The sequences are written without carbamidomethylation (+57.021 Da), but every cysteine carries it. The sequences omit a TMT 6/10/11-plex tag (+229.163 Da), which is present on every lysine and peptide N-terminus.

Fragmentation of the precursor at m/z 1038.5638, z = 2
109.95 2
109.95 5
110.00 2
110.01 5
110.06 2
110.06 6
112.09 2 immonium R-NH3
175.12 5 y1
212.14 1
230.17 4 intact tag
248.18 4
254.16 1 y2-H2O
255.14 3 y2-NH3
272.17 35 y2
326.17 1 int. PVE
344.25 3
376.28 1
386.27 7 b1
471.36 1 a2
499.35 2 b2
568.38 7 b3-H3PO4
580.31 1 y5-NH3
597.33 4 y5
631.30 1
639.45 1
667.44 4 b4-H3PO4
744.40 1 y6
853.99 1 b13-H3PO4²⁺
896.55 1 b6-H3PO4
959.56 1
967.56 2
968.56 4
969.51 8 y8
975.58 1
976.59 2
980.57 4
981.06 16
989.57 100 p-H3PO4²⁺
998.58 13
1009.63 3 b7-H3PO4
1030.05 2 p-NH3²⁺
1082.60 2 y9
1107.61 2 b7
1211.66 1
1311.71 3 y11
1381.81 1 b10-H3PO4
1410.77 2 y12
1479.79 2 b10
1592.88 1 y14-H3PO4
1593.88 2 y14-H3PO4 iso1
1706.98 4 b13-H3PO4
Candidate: RIS(+79.97)VTQIPQFPVEPR
Certainty: secure
Calculated mass: 2075.1132 Da
Error: -0.1 ppm
Explained intensity: 73%
Bonds covered: 10 of 14
Species: Danio rerio
Precursor neutral mass: 2075.113 Da
Residues whose order the peaks leave open: T5-Q6, P8-Q9, P11-E13

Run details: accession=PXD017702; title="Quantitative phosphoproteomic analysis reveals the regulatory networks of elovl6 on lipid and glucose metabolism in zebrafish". Sample source (organism): Danio rerio. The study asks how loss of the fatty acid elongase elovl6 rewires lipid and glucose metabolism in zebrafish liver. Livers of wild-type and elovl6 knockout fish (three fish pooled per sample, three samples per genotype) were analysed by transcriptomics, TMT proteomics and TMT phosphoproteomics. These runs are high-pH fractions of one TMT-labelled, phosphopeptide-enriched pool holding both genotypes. Recorded for this sample: material: liver; extract: IMAC phosphopeptide enrichment; tmt mix: wild type and elovl6 knockout livers. Protein cleavage by trypsin. Spectra from Q Exactive Plus, fragmentation method HCD.